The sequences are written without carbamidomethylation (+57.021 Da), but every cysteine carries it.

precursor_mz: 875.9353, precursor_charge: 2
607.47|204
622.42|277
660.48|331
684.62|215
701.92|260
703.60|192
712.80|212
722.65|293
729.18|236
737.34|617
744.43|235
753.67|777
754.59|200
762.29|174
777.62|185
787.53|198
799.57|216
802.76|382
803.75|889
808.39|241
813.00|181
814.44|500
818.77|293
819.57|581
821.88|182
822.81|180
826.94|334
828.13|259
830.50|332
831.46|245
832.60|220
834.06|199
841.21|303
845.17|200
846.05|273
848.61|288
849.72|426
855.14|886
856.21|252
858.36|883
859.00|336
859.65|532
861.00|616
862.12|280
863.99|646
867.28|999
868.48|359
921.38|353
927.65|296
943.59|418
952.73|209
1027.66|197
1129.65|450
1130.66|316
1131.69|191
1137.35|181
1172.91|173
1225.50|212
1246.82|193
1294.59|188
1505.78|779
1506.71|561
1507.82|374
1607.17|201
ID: no reliable match

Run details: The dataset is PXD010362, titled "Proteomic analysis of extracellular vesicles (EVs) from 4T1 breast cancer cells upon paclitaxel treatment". Source organism: Mus musculus. MS used: LTQ Orbitrap Elite. Expect fragment mass errors of up to 0.5 m/z.